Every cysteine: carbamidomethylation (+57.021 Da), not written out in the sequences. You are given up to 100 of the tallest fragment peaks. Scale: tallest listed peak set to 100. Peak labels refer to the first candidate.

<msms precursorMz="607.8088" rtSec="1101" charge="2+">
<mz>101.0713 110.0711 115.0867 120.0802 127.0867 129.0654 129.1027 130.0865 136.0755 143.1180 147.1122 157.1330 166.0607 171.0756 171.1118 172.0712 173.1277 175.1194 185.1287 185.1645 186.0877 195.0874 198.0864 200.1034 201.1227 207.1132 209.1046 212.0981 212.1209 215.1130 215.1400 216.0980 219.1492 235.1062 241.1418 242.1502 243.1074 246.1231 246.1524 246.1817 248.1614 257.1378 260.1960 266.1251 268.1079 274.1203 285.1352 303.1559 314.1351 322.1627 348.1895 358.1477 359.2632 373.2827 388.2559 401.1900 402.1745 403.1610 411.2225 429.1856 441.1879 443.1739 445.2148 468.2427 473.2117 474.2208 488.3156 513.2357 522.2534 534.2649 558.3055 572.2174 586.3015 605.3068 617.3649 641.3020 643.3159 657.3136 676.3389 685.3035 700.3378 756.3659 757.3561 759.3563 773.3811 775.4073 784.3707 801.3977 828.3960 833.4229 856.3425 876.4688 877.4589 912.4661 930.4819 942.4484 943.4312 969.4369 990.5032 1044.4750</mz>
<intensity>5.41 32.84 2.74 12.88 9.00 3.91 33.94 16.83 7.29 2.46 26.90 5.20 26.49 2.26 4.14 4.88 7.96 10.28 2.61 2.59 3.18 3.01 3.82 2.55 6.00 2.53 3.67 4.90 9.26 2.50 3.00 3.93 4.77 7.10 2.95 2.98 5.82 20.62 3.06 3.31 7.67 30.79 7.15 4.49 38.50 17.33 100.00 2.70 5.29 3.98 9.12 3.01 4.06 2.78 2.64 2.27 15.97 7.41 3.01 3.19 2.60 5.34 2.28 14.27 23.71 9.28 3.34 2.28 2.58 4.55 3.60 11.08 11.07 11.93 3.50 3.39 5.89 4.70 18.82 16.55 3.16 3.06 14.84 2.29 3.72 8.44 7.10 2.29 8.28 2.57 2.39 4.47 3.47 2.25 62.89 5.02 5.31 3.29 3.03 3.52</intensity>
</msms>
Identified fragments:
147.1122,y1
246.1817,y2
359.2632,y3
488.3156,y4
833.4229,y7
930.4819,y8
534.2649,y9^2+
285.1352,b2
856.3425,b7
969.4369,b8
129.1027,y1-H2O
130.0865,y1-NH3
912.4661,y8-H2O
257.1378,a2
314.1351,internal PTD
443.1739,internal PTDE
572.2174,internal PTDEE
685.3035,internal PTDEEL
110.0711,immonium H
120.0802,immonium F
Proposed sequence: FHPTDEELVK
Conf.: 0.99
Modifications: none | Elemental formula: C55H83N13O18 | Theoretical neutral mass: 1213.5979 Da | Error: +4.2 ppm | Backbone bonds with an ion: 7 of 9 | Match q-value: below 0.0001 | Precursor neutral mass: 1213.603 Da | Residues whose order the peaks leave open: T4-E6

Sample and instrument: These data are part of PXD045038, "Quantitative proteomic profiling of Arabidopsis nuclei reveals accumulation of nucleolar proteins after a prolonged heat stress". Source organism: Arabidopsis thaliana. Conditions of this sample: strain: Col-0; material: seedling nuclei; time: 15-day-old seedlings; medium: MS medium with 1% sucrose; extract: nuclear protein extract. Protease for the digest: trypsin. The mass spectrometer used for acquisition was Q Exactive Plus.